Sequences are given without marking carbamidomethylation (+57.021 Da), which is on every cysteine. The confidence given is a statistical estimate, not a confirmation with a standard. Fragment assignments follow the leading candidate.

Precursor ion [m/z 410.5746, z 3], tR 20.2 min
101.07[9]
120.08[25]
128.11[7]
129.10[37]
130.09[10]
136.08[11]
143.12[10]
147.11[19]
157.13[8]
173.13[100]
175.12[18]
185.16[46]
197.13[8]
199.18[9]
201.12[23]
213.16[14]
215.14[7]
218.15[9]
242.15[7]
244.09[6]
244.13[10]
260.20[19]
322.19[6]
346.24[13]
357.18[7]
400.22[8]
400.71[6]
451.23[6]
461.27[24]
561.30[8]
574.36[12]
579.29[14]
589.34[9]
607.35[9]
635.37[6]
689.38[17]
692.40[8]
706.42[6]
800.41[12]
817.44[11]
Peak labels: 147.11 y1+ +K, 218.15 y2+ +A, 346.24 y3+ +K, 461.27 y4+ +N[Deamidated], 574.36 y5+ +I, 689.38 y6+ +D, 817.44 y7+ +Q, 201.12 b2+ +SI, 129.10 y1-H2O+, 130.09 y1-NH3+, 800.41 y7-NH3+, 400.22 y7-H2O++, 400.71 y7-NH3++, 173.13 a2+, 185.16 int(IV-CO), 213.16 int(IV), 242.15 int(LQ), 244.09 int(QD), 244.13 int(N[Deamidated]K), 357.18 int(LQD), 101.07 imm Q
Proposed peptides:
1. SIVLQDIN[Deamidated]KAK (99%)
Elemental formula: C54H96N14O18 | Theoretical neutral mass: 1228.7027 Da | Error: -0.6 ppm | Bond coverage: 8 of 10 | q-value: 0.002 | Measured neutral mass: 1228.702 Da

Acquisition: Sample conditions: organism: Homo sapiens; material: ancient dental calculus; protein fraction: insoluble (GuHCl). For digestion, trypsin was used.